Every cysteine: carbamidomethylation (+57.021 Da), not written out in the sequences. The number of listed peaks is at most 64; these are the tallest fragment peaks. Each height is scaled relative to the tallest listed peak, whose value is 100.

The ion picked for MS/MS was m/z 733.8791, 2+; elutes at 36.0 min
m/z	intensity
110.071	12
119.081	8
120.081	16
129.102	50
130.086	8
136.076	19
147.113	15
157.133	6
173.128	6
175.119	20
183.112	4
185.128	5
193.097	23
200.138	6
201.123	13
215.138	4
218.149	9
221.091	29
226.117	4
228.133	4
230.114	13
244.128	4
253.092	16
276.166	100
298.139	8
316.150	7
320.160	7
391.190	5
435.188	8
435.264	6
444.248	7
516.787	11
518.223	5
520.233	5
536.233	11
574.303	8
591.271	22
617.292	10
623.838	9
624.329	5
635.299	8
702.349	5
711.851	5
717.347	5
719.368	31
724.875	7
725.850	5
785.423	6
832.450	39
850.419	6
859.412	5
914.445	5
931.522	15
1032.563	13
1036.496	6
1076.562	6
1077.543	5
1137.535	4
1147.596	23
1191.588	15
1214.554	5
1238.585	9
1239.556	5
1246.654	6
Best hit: GYVDTVIKAEDTR
Probability correct: 0.99
Modified residues: none
Precursor error: +1.6 ppm
Bonds covered: 11 of 12
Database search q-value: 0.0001
Precursor neutral mass: 1465.744 Da
Order taken from the database: G1-Y2
Annotation:
136.076	immonium Y
173.128	int TV-CO
175.119	y1
183.112	int TV-H2O
193.097	a2
200.138	int KA
201.123	int TV
221.091	b2
276.166	y2
298.139	int VDT-H2O
316.150	int VDT
320.160	b3
391.190	y3
435.188	b4
516.787	y9++
518.223	b5-H2O
520.233	y4
536.233	b5
574.303	y10++
591.271	y5
617.292	b6-H2O
623.838	y11++
635.299	b6
702.349	y6-NH3
719.368	y6
724.875	parent-H2O++
832.450	y7
931.522	y8
1032.563	y9
1076.562	b10
1147.596	y10
1191.588	b11
1246.654	y11

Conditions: Proteolysis was carried out with trypsin.